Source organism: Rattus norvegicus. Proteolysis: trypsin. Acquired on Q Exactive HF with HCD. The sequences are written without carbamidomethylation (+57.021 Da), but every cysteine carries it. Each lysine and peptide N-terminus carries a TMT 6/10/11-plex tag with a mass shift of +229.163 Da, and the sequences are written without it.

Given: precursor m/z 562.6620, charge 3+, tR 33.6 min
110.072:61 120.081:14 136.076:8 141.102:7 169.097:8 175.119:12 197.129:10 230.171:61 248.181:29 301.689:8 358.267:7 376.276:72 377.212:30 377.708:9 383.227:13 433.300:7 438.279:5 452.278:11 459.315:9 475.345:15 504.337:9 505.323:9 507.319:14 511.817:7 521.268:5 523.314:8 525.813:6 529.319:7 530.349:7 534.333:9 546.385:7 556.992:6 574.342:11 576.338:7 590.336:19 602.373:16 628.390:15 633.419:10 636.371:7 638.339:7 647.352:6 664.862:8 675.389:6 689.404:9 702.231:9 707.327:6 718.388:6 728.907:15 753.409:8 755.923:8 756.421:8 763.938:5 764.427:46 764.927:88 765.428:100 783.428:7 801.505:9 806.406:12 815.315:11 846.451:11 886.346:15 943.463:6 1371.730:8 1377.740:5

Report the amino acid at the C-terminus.
K = lysine.

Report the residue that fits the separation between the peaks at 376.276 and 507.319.
The gap amounts to 131.043; the matching residue is methionine (M) at residue mass 131.040.

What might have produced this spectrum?
GKVCFEMK
Estimated probability: 99%

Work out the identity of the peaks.
120.081 imm. F, 230.171 whole tag, 358.267 y1-H2O, 376.276 y1, 452.278 b4^2, 507.319 y2, 525.813 b5^2, 556.992 prec-NH3^3, 590.336 b6^2, 765.428 y4-H2O, 783.428 y4, 943.463 y5
Probably mixed in: GIEVHIVADATSSR [z=3] - 175.119 y1, 521.268 y5, 529.319 b3, 628.390 b4, 806.406 y8